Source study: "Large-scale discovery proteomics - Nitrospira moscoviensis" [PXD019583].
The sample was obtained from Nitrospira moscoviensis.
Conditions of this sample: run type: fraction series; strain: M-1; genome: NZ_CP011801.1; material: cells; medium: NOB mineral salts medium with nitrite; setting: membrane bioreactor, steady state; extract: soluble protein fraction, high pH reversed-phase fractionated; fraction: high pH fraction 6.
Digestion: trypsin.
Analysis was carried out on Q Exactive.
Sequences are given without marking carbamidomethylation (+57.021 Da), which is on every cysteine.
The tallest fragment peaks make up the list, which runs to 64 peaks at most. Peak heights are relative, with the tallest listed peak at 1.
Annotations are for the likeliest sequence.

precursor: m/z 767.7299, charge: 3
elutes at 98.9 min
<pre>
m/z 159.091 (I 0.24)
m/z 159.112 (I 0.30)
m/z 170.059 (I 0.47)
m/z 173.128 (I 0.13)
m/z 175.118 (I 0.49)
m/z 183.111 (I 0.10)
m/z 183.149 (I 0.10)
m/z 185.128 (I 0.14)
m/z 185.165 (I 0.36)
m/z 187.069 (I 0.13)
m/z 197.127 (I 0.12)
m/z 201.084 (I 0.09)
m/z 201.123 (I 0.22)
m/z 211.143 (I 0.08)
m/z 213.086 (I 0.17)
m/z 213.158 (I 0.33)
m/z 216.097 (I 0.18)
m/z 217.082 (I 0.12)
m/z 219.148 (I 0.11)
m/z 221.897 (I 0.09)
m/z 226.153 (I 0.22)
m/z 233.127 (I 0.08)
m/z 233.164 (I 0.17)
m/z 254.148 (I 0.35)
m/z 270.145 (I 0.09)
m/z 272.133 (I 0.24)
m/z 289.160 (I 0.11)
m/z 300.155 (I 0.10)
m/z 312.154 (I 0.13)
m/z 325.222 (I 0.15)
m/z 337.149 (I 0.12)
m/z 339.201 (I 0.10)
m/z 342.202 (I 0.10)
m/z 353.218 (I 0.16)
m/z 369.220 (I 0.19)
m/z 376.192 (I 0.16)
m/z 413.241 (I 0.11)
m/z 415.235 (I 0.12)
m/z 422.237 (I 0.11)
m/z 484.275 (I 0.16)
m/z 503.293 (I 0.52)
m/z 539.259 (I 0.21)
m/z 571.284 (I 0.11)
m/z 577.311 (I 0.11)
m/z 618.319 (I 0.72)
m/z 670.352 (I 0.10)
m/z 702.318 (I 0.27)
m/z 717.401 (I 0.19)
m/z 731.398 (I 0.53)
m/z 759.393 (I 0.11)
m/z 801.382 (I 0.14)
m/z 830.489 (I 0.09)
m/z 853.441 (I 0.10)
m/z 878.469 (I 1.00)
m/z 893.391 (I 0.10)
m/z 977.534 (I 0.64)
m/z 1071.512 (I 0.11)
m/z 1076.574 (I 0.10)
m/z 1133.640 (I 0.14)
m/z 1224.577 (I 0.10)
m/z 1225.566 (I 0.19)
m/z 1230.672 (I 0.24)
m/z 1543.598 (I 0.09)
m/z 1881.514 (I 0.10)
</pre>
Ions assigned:
* 175.118 = y1 +R
* 289.160 = y2 +N
* 503.293 = y4 +TI
* 618.319 = y5 +D
* 731.398 = y6 +L
* 878.469 = y7 +F
* 977.534 = y8 +V
* 1133.640 = y10 +GV
* 1230.672 = y11 +P
* 213.158 = b2 +LV
* 342.202 = b3 +E
* 413.241 = b4 +A
* 484.275 = b5 +A
* 670.352 = b6 +W
* 1071.512 = b10
* 1225.566 = b12 +PG
* 272.133 = y2-NH3
* 185.165 = a2
* 187.069 = int(GE)
* 201.084 = int(EA)
* 216.097 = int(QS)
* 217.082 = int(DT)
* 254.148 = int(PGV)
* 300.155 = int(VEA)
* 353.218 = int(PGVV)
* 159.091 = imm(W)
ID: LVEAAWQSGEPGVVFLDTINR
Certainty: confident, 99%
Precursor error: -5.3 ppm; Explained intensity: 58%; Bonds covered: 15 of 20; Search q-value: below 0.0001; Protein: Vitamin B12-dependent ribonucleotide reductase (nrdZ, A0A0K2GB93); Location: 241-261; Species: Nitrospira moscoviensis; Observed mass: 2300.168 Da